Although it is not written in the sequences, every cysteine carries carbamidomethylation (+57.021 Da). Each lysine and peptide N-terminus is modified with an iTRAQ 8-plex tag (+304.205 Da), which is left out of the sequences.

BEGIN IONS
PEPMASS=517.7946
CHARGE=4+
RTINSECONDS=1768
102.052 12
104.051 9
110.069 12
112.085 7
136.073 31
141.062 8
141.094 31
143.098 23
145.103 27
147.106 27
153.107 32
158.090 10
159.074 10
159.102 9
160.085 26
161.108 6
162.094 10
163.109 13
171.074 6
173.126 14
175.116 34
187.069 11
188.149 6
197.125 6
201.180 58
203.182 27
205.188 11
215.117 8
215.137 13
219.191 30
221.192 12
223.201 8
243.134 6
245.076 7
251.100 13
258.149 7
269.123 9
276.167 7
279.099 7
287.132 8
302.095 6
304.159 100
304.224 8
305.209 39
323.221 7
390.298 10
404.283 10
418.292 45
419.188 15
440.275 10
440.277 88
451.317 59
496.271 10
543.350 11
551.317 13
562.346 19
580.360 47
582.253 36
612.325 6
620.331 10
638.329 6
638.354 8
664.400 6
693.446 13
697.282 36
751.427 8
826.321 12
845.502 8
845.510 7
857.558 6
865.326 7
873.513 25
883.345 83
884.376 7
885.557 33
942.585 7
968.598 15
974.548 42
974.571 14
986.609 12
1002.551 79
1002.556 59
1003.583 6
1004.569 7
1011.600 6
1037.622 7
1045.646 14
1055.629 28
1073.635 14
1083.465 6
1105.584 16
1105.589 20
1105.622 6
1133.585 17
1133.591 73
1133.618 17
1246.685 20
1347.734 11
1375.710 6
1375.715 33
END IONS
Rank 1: VRPSEEMIELEK [secure]
PTMs: only the fixed ones
Chemical formula: C76[13C]14H154N22[15N]2O28S
Monoisotopic mass: 2067.1496 Da
From protein: PALM2-AKAP2 fusion protein (Pakap, O54931)
Location: 405-416
Protein's organism: Mus musculus
Precursor neutral mass: 2067.149 Da
Order not fixed by the main ion series: R2-E5
What each peak is:
- y1, 451.317
- y2, 580.360
- y3, 693.446
- b1, 404.283
- b5, 873.513
- b6, 1002.551
- b7, 1133.591
- b8, 1246.685
- b9, 1375.715
- y2-H2O, 562.346
- b2-NH3, 543.350
- a5, 845.510
- immonium M, 104.051

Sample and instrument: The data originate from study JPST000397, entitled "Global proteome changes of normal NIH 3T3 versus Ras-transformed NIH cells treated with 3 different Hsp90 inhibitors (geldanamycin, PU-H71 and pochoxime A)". The sample was taken from Mus musculus. Experimental condition: material: cultured fibroblast cells; time: 24 h treatment; medium: DMEM with 10% fetal bovine serum; mixed in run: normal NIH-3T3 and Ras-transformed NIH-3T3 cells treated with vehicle (DMSO), geldanamycin, PU-H71 or pochoxime A. The sample was digested using trypsin. These spectra were measured on TripleTOF 5600.